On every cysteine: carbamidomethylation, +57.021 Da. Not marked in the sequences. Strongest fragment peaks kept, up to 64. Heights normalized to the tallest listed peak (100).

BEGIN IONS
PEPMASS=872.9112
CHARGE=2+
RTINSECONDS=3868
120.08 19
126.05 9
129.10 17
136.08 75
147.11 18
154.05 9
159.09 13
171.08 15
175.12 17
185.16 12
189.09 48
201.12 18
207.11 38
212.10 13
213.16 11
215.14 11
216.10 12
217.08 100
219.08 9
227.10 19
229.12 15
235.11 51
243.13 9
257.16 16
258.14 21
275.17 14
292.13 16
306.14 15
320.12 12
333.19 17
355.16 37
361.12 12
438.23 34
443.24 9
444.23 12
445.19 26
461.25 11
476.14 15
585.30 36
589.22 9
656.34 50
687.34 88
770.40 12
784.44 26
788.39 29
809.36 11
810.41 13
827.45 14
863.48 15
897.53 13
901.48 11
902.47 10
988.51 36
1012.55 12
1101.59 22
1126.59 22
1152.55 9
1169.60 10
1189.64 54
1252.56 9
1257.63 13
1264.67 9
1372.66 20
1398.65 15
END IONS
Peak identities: none made
Peptide call: unidentified

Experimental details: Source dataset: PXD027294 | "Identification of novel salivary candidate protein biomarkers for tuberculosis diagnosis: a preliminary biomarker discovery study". Species of origin: Homo sapiens. Recorded for this sample: material: saliva. The sample was digested using trypsin. Fragmentation by HCD; spectra measured on Q Exactive.